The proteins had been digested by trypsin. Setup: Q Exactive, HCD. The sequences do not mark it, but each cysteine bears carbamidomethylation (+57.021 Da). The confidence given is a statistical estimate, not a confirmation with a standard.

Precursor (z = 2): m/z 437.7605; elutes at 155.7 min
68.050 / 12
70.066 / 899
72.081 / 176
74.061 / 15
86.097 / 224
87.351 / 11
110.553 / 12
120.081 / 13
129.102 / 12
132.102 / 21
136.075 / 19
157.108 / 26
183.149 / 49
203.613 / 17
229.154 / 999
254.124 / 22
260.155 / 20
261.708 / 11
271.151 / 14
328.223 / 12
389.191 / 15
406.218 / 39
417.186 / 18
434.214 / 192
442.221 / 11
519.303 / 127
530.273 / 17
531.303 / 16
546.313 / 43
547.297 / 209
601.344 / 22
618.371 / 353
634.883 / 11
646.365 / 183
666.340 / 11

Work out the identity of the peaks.
132.102 y1, 229.154 y2, 328.223 y3, 271.151 b2, 434.214 b3, 547.297 b4, 646.365 b5, 254.124 b2-NH3, 417.186 b3-NH3, 530.273 b4-NH3, 406.218 a3, 519.303 a4, 618.371 a5, 70.066 immonium P, 72.081 immonium V, 86.097 immonium L/I, 136.075 immonium Y

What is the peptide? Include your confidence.
RNYIVPI
Assignment confidence: almost certain, 98%